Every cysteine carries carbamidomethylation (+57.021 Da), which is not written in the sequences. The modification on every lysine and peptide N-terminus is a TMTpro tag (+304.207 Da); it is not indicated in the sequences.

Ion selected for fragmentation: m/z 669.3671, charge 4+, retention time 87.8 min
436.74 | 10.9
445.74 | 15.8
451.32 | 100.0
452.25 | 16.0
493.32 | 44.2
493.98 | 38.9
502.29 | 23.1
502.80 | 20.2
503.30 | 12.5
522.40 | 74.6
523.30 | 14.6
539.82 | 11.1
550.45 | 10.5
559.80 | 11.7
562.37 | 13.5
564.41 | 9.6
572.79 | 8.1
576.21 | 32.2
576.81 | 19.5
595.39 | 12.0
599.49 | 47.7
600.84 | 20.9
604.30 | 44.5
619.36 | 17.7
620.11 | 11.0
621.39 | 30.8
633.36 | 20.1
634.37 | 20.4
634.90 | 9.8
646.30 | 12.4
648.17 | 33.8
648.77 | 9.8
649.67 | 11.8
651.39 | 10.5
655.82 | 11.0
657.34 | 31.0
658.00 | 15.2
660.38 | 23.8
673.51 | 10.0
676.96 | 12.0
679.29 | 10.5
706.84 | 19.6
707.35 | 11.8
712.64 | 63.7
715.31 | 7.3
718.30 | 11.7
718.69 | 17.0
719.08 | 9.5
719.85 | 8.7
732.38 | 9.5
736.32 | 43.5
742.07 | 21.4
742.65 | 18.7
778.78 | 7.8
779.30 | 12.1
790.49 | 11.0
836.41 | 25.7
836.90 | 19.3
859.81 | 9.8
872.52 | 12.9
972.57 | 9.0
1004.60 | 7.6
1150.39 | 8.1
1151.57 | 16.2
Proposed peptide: SQVIGTIDFSDEIDASAVAK
Reliability: 99%
Could also be: n/a
Chemical formula: C105[13C]14H194N24[15N]4O40; Error: +1.3 ppm; Matched intensity: 31%; Backbone bonds with an ion: 8 of 19; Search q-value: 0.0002; Stretches of unproven order: S1-V3, G5-I7, F9-S10, D11-A17
Peak assignments:
436.74 | 10.9 "n/a"
445.74 | 15.8 "n/a"
451.32 | 100.0 "y1"
452.25 | 16.0 "y1 isotope"
493.32 | 44.2 "n/a"
493.98 | 38.9 "n/a"
502.29 | 23.1 "b2-H2O or b7^2+"
502.80 | 20.2 "n/a"
503.30 | 12.5 "n/a"
522.40 | 74.6 "y2"
523.30 | 14.6 "y2 isotope"
539.82 | 11.1 "n/a"
550.45 | 10.5 "n/a"
559.80 | 11.7 "n/a"
562.37 | 13.5 "n/a"
564.41 | 9.6 "n/a"
572.79 | 8.1 "n/a"
576.21 | 32.2 "n/a"
576.81 | 19.5 "n/a"
595.39 | 12.0 "n/a"
599.49 | 47.7 "n/a"
600.84 | 20.9 "n/a"
604.30 | 44.5 "y9^2+ or y3-NH3"
619.36 | 17.7 "b3"
620.11 | 11.0 "n/a"
621.39 | 30.8 "y3"
633.36 | 20.1 "n/a"
634.37 | 20.4 "n/a"
634.90 | 9.8 "n/a"
646.30 | 12.4 "n/a"
648.17 | 33.8 "n/a"
648.77 | 9.8 "n/a"
649.67 | 11.8 "n/a"
651.39 | 10.5 "n/a"
655.82 | 11.0 "n/a"
657.34 | 31.0 "n/a"
658.00 | 15.2 "n/a"
660.38 | 23.8 "n/a"
673.51 | 10.0 "n/a"
676.96 | 12.0 "b10^2+"
679.29 | 10.5 "n/a"
706.84 | 19.6 "n/a"
707.35 | 11.8 "n/a"
712.64 | 63.7 "n/a"
715.31 | 7.3 "b4-NH3"
718.30 | 11.7 "n/a"
718.69 | 17.0 "n/a"
719.08 | 9.5 "n/a"
719.85 | 8.7 "n/a"
732.38 | 9.5 "b4"
736.32 | 43.5 "n/a"
742.07 | 21.4 "n/a"
742.65 | 18.7 "n/a"
778.78 | 7.8 "y12^2+"
779.30 | 12.1 "n/a"
790.49 | 11.0 "n/a"
836.41 | 25.7 "y13^2+"
836.90 | 19.3 "n/a"
859.81 | 9.8 "n/a"
872.52 | 12.9 "b6-H2O"
972.57 | 9.0 "n/a"
1004.60 | 7.6 "n/a"
1150.39 | 8.1 "n/a"
1151.57 | 16.2 "n/a"

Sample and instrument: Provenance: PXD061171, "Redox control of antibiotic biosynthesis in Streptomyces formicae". Source species: Streptomyces formicae. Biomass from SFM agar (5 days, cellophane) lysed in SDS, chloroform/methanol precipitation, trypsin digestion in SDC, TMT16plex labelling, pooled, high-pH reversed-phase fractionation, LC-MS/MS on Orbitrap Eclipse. Sample details: material: whole-cell biomass; medium: SFM agar; time: 5 days growth. Cleavage enzyme: trypsin. The peptide ions were fragmented by CID; the mass spectrometer was Orbitrap Eclipse. Fragment m/z values are accurate only to about 0.5.